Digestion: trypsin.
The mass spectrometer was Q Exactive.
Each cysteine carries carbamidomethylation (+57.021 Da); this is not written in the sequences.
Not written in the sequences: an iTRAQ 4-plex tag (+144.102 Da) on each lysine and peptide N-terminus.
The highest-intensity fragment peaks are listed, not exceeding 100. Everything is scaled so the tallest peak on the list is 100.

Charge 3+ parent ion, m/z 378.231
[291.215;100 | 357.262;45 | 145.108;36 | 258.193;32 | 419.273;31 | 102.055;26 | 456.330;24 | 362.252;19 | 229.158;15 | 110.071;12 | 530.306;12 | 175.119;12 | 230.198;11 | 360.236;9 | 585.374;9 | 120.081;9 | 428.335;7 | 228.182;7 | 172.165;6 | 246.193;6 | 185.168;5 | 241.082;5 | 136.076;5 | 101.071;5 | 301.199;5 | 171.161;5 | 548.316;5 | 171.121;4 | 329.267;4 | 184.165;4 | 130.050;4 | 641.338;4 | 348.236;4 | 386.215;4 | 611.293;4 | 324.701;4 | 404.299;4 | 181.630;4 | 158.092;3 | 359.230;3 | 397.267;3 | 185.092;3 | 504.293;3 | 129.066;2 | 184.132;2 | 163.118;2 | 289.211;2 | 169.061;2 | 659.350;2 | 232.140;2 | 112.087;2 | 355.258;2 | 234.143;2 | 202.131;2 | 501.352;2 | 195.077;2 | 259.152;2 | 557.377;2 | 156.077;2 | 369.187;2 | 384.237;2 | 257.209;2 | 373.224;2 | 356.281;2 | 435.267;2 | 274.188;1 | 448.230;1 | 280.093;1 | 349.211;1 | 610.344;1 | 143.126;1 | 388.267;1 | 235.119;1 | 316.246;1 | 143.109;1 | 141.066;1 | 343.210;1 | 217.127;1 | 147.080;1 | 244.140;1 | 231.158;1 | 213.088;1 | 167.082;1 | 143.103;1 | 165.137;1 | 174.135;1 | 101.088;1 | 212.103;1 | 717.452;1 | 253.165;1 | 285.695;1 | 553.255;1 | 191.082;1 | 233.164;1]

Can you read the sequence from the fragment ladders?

Since the precursor at m/z 378.231 has charge 3+, its neutral mass is 1131.671 Da.

y ions read from the C-terminal end; the starting point is water plus a proton (19.018):
y1 291.215: +272.197 = K(+144.10)
y2 362.252: +71.037 = A
y3 419.273: +57.021 = G
y4 548.316: +129.043 = E
Between the last y ion and the whole peptide (MH+): 584.36 = a stretch that the mass alone does not identify

b series, read from the N-terminus, starting from a proton (1.007):
b1 258.193: +257.186 = L/I with the terminal +144.10
b2 357.262: +99.069 = V
b3 456.330: +99.068 = V
b4 585.374: +129.044 = E

IVVEEGAK matches; calculated mass 1131.674 Da. The masses do not tell L from I, so that choice is not read from the ladders.

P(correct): 0.99
Annotated peaks: 101.071 [internal GA-CO]; 102.055 [Imm-E]; 129.066 [internal GA]; 145.108 [cleaved tag]; 181.630 [y2^2+]; 230.198 [a1]; 258.193 [b1]; 274.188 [y1-NH3]; 291.215 [y1]; 329.267 [a2]; 357.262 [b2]; 362.252 [y2]; 419.273 [y3]; 428.335 [a3]; 456.330 [b3]; 530.306 [y4-H2O]; 548.316 [y4]; 557.377 [a4]; 585.374 [b4]; 659.350 [y5-H2O]